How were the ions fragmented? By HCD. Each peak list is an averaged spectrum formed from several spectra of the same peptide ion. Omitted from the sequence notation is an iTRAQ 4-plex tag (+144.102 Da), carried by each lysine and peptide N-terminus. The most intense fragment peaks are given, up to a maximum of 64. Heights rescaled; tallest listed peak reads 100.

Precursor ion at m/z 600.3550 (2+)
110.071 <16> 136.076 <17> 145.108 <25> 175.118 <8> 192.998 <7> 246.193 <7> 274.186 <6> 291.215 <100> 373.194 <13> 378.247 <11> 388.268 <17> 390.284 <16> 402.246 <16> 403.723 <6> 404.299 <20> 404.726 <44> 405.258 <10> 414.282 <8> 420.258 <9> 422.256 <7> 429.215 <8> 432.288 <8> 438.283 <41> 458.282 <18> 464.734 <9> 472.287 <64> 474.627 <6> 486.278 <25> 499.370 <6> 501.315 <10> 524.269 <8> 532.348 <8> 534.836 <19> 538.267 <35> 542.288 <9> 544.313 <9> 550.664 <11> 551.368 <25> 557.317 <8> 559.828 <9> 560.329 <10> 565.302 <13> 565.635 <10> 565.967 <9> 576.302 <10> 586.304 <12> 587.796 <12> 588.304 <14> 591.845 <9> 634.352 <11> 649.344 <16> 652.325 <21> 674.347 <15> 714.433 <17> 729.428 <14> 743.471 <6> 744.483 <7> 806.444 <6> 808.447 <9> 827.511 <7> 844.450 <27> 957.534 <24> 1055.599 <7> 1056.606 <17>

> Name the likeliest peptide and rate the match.
NNLYIFK [99%]

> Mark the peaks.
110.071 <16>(?) 136.076 <17>(imm(Y)) 145.108 <25>(tag ion) 175.118 <8>(?) 192.998 <7>(?) 246.193 <7>(?) 274.186 <6>(y1-NH3) 291.215 <100>(y1) 373.194 <13>(b2) 378.247 <11>(?) 388.268 <17>(?) 390.284 <16>(?) 402.246 <16>(?) 403.723 <6>(?) 404.299 <20>(?) 404.726 <44>(?) 405.258 <10>(?) 414.282 <8>(?) 420.258 <9>(?) 422.256 <7>(?) 429.215 <8>(?) 432.288 <8>(?) 438.283 <41>(y2) 458.282 <18>(a3) 464.734 <9>(?) 472.287 <64>(?) 474.627 <6>(?) 486.278 <25>(b3) 499.370 <6>(?) 501.315 <10>(?) 524.269 <8>(?) 532.348 <8>(?) 534.836 <19>(?) 538.267 <35>(?) 542.288 <9>(?) 544.313 <9>(?) 550.664 <11>(?) 551.368 <25>(y3) 557.317 <8>(?) 559.828 <9>(?) 560.329 <10>(?) 565.302 <13>(?) 565.635 <10>(?) 565.967 <9>(?) 576.302 <10>(?) 586.304 <12>(?) 587.796 <12>(?) 588.304 <14>(?) 591.845 <9>(p-NH3++) 634.352 <11>(?) 649.344 <16>(b4) 652.325 <21>(?) 674.347 <15>(?) 714.433 <17>(y4) 729.428 <14>(?) 743.471 <6>(?) 744.483 <7>(?) 806.444 <6>(?) 808.447 <9>(?) 827.511 <7>(y5) 844.450 <27>(?) 957.534 <24>(?) 1055.599 <7>(?) 1056.606 <17>(?)

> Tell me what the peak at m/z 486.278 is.
m/z: 486.278 | Ion: b3 | Description: the first 3 residues (NNL), charge 1+

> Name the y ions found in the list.
y1, y2, y3, y4 and y5.